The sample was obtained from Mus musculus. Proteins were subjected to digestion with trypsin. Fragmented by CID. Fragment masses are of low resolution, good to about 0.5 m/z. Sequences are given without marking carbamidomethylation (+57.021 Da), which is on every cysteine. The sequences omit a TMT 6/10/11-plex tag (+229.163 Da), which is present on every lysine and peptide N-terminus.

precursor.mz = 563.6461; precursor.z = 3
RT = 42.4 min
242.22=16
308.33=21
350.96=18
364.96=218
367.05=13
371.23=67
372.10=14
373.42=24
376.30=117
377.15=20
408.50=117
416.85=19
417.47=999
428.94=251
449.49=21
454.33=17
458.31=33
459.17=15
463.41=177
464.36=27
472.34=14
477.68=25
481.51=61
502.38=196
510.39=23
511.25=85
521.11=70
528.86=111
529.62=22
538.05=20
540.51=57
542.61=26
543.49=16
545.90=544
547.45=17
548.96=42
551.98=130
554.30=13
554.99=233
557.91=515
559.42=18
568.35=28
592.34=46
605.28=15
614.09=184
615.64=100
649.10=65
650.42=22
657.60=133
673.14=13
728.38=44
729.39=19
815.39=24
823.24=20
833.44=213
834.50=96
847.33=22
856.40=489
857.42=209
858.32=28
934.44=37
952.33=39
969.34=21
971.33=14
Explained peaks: 376.30 = y1+ +K; 463.41 = y2+ +S; 592.34 = y3+ +E; 833.44 = y6+ +PSG; 417.47 = y6++; 481.51 = y7++ +Q; 728.38 = b4+; 364.96 = b4++; 856.40 = b5+ +Q; 428.94 = b5++; 614.09 = b9++; 408.50 = y6-H2O++; 528.86 = y8-H2O++; 458.31 = a2+; 657.60 = b10++ or y10-H2O++; 557.91 = p-H2O+++; 377.15 = y1+ M+1; 464.36 = y2+ M+1; 729.39 = b4+ M+1; 834.50 = y6+ M+1; 857.42 = b5+ M+1
Proposed sequence: QQELQPSGESK (secure, 99%)
Modifications: only the fixed ones; Formula: C66[13C]8H123N17[15N]2O25; Monoisotopic mass: 1687.9147 Da; Precursor mass error: +1.1 ppm; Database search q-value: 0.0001; Taxon: Mus musculus; Measured neutral mass: 1687.916 Da